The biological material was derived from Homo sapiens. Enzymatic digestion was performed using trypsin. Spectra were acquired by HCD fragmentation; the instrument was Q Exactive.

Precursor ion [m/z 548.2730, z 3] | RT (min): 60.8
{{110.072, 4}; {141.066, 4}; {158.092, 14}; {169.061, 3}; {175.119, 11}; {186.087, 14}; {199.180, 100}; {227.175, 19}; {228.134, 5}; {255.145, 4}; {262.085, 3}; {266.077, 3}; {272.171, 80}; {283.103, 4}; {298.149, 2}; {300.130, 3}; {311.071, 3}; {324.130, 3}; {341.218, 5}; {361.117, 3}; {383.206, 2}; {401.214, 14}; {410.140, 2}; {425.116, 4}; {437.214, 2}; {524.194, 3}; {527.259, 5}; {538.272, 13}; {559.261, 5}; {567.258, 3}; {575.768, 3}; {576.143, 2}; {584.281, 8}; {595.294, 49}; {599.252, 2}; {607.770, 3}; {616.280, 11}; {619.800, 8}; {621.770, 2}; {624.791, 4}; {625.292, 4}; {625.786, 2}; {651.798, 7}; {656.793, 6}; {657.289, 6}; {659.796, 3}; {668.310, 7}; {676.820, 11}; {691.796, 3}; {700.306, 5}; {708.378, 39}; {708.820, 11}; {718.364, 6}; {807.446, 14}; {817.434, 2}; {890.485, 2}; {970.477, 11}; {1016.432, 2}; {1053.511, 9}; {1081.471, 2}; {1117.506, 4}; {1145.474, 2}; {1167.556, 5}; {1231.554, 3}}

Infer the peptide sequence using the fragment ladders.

The precursor ion at m/z 548.2730 carries charge 3+, so its neutral mass is 1641.797 Da.

y ladder as read from the C-terminus, with water plus a proton (19.018) as the base:
y1 175.119: +156.101 = R
y2 272.171: +97.052 = P
y3 401.214: +129.043 = E
y4 538.272: +137.058 = H
y5 595.294: +57.022 = G
y6 708.378: +113.084 = L/I
y7 807.446: +99.068 = V
y8 970.477: +163.031 = M(+31.99)
y9 1117.506: +147.029 = M(+15.99)
y10 1231.554: +114.048 = N
Mass difference, last y ion to MH+: 411.25 = an unassigned stretch

The b series goes from the N-terminus, and its starting value is a proton (1.007):
b2 227.175: +226.168 = perhaps L/I + L/I
b3 341.218: +114.043 = N

The complement of y 1231.554 lies 71.04 from b 341.218: A

These singly charged ions give only part of the sequence: [226.168 Da]NANM[+15.9949]M[+31.9898]VLGHEPR. Leu and Ile weigh the same, so both are written L.

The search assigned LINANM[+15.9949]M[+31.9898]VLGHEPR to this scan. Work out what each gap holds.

226.168 = LI (calculated 226.168)
The peptide's calculated mass is 1641.797 Da.

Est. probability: 90%
Annotation: H immonium at 110.072, y1-NH3 at 158.092, y1 at 175.119, NA internal at 186.087, a2 at 199.180, b2 at 227.175, IN internal at 228.134, y2-NH3 at 255.145, NM[+15.9949] internal at 262.085, y2 at 272.171, y5^2+ at 298.149, NAN internal at 300.130, M[+15.9949]M[+31.9898] internal at 311.071, GHE internal at 324.130, b3 at 341.218, y3-H2O at 383.206, y3 at 401.214, M[+15.9949]M[+31.9898]V internal at 410.140, NM[+15.9949]M[+31.9898] internal at 425.116, LGHE internal at 437.214, y9-CH4SO^2+ at 527.259, y4 at 538.272, y9^2+ at 559.261, y10-CH4SO^2+ at 584.281, y5 at 595.294, y10-NH3^2+ at 607.770, y10^2+ at 616.280, y11-CH4SO^2+ at 619.800, y11^2+ at 651.798, y12-CH4SO^2+ at 676.820, y12-NH3^2+ at 700.306, y6 at 708.378, y12^2+ at 708.820, y7 at 807.446, y8 at 970.477, y9-CH4SO at 1053.511, y9 at 1117.506, y10-CH4SO at 1167.556, y10 at 1231.554